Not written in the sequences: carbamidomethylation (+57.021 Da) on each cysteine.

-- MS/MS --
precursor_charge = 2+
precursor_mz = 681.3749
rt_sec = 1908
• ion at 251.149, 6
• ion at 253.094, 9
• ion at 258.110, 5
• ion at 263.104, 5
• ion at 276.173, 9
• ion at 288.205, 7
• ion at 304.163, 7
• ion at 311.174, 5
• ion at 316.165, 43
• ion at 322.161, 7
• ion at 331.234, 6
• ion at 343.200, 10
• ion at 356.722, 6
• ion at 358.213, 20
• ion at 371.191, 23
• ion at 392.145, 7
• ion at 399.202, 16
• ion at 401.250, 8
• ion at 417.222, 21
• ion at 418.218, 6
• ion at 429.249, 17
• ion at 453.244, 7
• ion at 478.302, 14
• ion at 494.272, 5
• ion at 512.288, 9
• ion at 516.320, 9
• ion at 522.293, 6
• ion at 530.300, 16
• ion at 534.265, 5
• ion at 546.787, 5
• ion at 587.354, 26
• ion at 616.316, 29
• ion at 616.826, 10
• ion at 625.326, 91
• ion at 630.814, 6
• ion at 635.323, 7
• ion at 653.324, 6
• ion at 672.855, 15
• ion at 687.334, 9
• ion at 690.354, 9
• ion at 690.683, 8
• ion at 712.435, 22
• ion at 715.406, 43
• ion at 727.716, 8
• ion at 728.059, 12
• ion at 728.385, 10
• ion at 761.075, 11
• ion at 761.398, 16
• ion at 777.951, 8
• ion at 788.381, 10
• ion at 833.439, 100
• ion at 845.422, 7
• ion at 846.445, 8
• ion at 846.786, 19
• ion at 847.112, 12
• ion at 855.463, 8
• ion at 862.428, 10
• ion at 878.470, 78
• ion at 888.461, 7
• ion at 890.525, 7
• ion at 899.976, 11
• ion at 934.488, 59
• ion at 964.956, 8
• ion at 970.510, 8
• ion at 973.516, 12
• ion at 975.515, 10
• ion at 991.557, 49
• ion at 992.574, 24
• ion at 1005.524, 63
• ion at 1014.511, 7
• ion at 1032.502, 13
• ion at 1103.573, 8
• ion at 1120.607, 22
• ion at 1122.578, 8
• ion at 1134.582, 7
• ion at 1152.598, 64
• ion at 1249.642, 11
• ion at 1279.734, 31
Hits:
1) GALELYQAVLER 0.99
Explained intensity: 24% | Species: Myxococcus xanthus | Observed mass: 1360.735 Da | Residues the ladder does not order: G1-L3, V9-L10, E11-R12
Identified fragments: 304.16 = y2; 343.20 = a4; 358.21 = y6^2+; 371.19 = b4; 516.32 = y4; 587.35 = y5; 672.86 = parent-17^2+; 715.41 = y6; 846.45 = b8; 878.47 = y7; 991.56 = y8; 1103.57 = y9-17; 1120.61 = y9

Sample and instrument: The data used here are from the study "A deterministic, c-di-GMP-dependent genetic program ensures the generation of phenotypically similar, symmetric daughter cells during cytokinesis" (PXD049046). The sample derives from Myxococcus xanthus. The enzyme used for digestion was trypsin. Measured on Orbitrap Exploris 480 (HCD).